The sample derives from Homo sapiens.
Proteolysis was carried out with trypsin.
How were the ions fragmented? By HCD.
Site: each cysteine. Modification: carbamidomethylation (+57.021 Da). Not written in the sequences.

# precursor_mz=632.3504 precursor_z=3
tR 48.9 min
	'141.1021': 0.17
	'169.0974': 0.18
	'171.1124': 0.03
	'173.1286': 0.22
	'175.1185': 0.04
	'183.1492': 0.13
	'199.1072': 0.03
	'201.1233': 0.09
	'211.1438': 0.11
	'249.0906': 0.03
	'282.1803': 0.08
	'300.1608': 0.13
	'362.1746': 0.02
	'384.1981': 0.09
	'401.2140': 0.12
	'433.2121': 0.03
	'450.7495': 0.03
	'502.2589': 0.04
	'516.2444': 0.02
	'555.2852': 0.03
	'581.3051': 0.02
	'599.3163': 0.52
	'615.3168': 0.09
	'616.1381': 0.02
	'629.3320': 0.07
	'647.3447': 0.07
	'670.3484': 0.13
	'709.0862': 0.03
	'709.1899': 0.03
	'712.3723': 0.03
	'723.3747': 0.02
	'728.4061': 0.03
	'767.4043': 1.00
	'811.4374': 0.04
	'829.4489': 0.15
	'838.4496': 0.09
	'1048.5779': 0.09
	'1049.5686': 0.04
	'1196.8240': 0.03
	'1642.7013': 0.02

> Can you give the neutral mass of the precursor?
Taking the proton mass 1.00728 off the m/z and then multiplying by 3 gives 1894.029 Da.

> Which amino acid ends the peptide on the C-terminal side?
It is arginine (R).

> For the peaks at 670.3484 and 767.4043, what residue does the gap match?
Difference 97.0559, in line with proline (P) (residue mass 97.0528).

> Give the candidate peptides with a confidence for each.
TVATM[Oxidation]LLTPLAPAPTPER
Conf.: confident, 99%
Other contenders: none found

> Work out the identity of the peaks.
int(AP-CO) = 141.1021, int(AP) = 169.0974, int(VA) = 171.1124, a2 = 173.1286, y1 = 175.1185, int(PL-CO) = 183.1492, int(TP) = 199.1072, b2 = 201.1233, int(PL) = 211.1438, int(TM[Oxidation]) = 249.0906, int(PLA) = 282.1803, y5(2+) = 300.1608, int(TM[Oxidation]L) = 362.1746, y3 = 401.2140, int(ATM[Oxidation]L) = 433.2121, y4 = 502.2589, y5-H2O = 581.3051, y5 = 599.3163, b6-H2O = 615.3168, y6 = 670.3484, b7-H2O = 728.4061, y7 = 767.4043, b8-H2O = 829.4489, y10 = 1048.5779

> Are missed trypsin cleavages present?
No.